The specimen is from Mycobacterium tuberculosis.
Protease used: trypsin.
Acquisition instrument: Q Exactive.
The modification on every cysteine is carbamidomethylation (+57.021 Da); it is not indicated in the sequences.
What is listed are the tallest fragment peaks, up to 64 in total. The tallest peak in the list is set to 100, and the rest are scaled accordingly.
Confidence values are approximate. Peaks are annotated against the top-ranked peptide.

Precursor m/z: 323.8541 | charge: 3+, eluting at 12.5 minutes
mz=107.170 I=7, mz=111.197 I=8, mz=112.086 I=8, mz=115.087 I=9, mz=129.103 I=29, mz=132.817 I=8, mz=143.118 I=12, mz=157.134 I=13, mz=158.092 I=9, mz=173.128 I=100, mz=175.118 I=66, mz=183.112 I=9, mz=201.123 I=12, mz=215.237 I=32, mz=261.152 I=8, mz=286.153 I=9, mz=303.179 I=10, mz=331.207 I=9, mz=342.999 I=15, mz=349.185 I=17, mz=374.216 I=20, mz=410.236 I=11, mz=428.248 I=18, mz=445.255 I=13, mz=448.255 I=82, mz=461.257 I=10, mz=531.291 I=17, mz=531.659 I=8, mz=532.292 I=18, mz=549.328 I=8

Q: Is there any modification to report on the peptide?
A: No, none to report.

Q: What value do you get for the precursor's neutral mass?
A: Computed: 968.540 Da. Method: (m/z − 1.00728) × 3.

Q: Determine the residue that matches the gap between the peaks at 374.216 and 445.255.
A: It works out to 71.039, which fits alanine (A) (residue mass 71.037).

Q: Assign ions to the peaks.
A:
112.09 imm. R-NH3
158.09 y1-NH3
175.12 y1
286.15 y2-NH3
303.18 y2
374.22 y3
410.24 b4-H2O
428.25 b4
445.26 y4
448.26 y8-NH3++

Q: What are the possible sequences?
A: GEKLPAAQR [very strong]

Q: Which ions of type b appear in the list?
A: b4.

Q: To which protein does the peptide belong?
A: RNA polymerase sigma factor SigA (sigA, P9WGI1), residues 270 to 278.

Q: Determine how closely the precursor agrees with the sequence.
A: theoretical_mz=323.8541; error=+0.1 ppm.